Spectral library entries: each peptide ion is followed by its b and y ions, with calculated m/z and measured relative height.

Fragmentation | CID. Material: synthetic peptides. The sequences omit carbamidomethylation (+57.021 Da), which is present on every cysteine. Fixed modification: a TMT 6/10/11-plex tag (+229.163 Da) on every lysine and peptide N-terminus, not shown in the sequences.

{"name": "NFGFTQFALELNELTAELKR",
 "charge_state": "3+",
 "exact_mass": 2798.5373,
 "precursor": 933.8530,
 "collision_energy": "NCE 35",
 "mz": [323.234, 344.213, 387.755, 423.274, 473.798, 491.282, 530.340, 532.377, 548.303, 594.861, 645.461, 651.883, 695.371, 708.425, 772.946, 774.503, 796.419, 829.488, 845.541, 865.006, 924.478, 938.541, 946.588, 1002.570, 1053.094, 1059.672, 1071.546, 1126.628, 1142.583, 1155.139, 1188.715, 1228.673, 1255.667, 1302.758, 1313.220, 1384.710, 1415.842, 1497.794, 1544.885, 1611.837, 1657.969, 1729.006, 1740.879, 1876.074],
 "intensity": [0.14, 0.34, 0.06, 0.06, 0.11, 0.34, 0.40, 0.17, 0.49, 0.17, 0.34, 0.14, 0.94, 1.00, 0.37, 0.46, 0.43, 0.57, 0.60, 0.69, 0.63, 0.09, 0.74, 0.23, 0.80, 0.63, 0.69, 0.17, 0.89, 1.00, 0.40, 1.00, 0.51, 0.69, 0.63, 0.54, 0.43, 0.17, 0.20, 0.06, 0.09, 0.09, 0.11, 0.03],
 "label": ["y3^2", "b1", "y4^2", "y5^2", "y6^2", "b2", "y7^2", "y2", "b3", "y8^2", "y3", "y9^2", "b4", "y10^2", "y11^2", "y4", "b5", "y12^2", "y5", "y13^2", "b6", "y14^2", "y6", "y15^2", "y16^2", "y7", "b7", "y17^2", "b8", "y18^2", "y8", "y19^2", "b9", "y9", "b19^2", "b10", "y10", "b11", "y11", "b12", "y12", "y13", "b13", "y14"]}

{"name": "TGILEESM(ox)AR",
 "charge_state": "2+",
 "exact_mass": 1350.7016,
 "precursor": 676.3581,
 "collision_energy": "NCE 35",
 "mz": [246.156, 331.218, 388.239, 426.200, 480.223, 482.742, 501.323, 609.266, 614.407, 738.309, 743.450, 851.393, 872.493, 959.525, 964.477, 1021.498, 1106.560, 1177.597],
 "intensity": [0.06, 0.28, 0.08, 0.01, 0.73, 0.01, 0.40, 0.69, 0.38, 0.13, 0.95, 0.26, 1.00, 0.10, 0.08, 0.21, 0.13, 0.24],
 "label": ["y2", "b1", "b2", "y7^2", "y4", "y8^2", "b3", "y5", "b4", "y6", "b5", "y7", "b6", "b7", "y8", "y9", "b8", "b9"]}

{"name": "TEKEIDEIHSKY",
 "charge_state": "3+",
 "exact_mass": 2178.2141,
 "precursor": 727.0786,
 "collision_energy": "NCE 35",
 "mz": [331.218, 382.219, 409.263, 438.761, 460.260, 473.784, 503.282, 530.326, 539.339, 587.840, 617.337, 626.371, 652.361, 681.859, 708.903, 763.430, 777.432, 817.518, 820.948, 860.488, 876.514, 925.009, 946.561, 1005.557, 1059.645, 1120.584, 1174.672, 1233.668, 1303.715, 1416.799],
 "intensity": [0.02, 0.08, 0.02, 0.02, 0.06, 0.13, 0.03, 0.07, 0.15, 1.00, 0.02, 0.33, 0.54, 0.01, 0.44, 0.35, 0.23, 0.01, 0.08, 0.09, 0.11, 0.03, 0.02, 0.24, 0.02, 0.05, 0.08, 0.03, 0.04, 0.05],
 "label": ["b1", "y4^2", "b3^2", "y5^2", "b2", "b4^2", "y6^2", "b5^2", "y2", "b6^2", "y8^2", "y3", "b7^2", "y9^2", "b8^2", "y4", "b9^2", "b3", "b10^2", "y10^2", "y5", "y11^2", "b4", "y6", "b5", "y7", "b6", "y8", "b7", "b8"]}

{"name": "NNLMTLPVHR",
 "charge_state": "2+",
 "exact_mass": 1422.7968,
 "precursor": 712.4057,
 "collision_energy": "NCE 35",
 "mz": [312.178, 344.213, 411.246, 427.239, 458.256, 508.299, 571.340, 621.383, 625.350, 702.381, 722.431, 803.428, 853.471, 916.512, 966.555, 1013.565, 1080.598, 1112.634, 1249.693],
 "intensity": [0.15, 0.19, 0.02, 0.02, 0.38, 0.64, 0.42, 0.26, 0.25, 0.49, 0.26, 0.53, 0.54, 1.00, 0.26, 0.10, 0.32, 0.55, 0.50],
 "label": ["y2", "b1", "y3", "y7^2", "b2", "y4", "b3", "y5", "b9^2", "b4", "y6", "b5", "y7", "b6", "y8", "b7", "y9", "b8", "b9"]}

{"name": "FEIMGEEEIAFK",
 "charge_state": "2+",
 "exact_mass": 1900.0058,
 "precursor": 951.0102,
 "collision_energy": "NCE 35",
 "mz": [376.276, 377.239, 506.281, 523.344, 576.311, 594.381, 619.365, 707.465, 750.406, 807.427, 836.508, 936.470, 965.551, 1065.512, 1094.593, 1151.615, 1194.555, 1282.655, 1307.639, 1378.676, 1395.739, 1524.782, 1525.745],
 "intensity": [0.40, 0.29, 1.00, 0.52, 0.02, 0.67, 0.71, 0.44, 0.58, 0.23, 0.37, 0.38, 0.31, 0.34, 0.15, 0.81, 0.61, 0.64, 0.42, 0.40, 0.35, 0.16, 0.31],
 "label": ["y1", "b1", "b2", "y2", "y8^2", "y3", "b3", "y4", "b4", "b5", "y5", "b6", "y6", "b7", "y7", "y8", "b8", "y9", "b9", "b10", "y10", "y11", "b11"]}

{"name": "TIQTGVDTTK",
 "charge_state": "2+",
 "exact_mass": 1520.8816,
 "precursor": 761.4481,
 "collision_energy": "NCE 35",
 "mz": [331.218, 376.276, 444.302, 477.323, 572.361, 578.371, 596.343, 673.408, 693.398, 730.430, 792.466, 829.498, 849.488, 944.525, 950.536, 1045.573, 1078.594, 1146.620, 1191.678],
 "intensity": [0.19, 0.21, 0.20, 0.09, 0.31, 1.00, 0.01, 0.21, 0.26, 0.35, 0.07, 0.17, 0.32, 0.94, 0.38, 0.07, 0.16, 0.11, 0.17],
 "label": ["b1", "y1", "b2", "y2", "b3", "y3", "y9^2", "b4", "y4", "b5", "y5", "b6", "y6", "b7", "y7", "b8", "y8", "b9", "y9"]}

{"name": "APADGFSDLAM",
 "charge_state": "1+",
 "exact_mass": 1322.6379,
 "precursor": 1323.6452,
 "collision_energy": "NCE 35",
 "mz": [469.297, 584.324, 641.346, 788.414, 875.446, 990.473, 1023.445, 1103.557, 1174.594],
 "intensity": [0.03, 0.91, 0.04, 0.09, 0.06, 1.00, 0.50, 0.54, 0.68],
 "label": ["b3", "b4", "b5", "b6", "b7", "b8", "y10", "b9", "b10"]}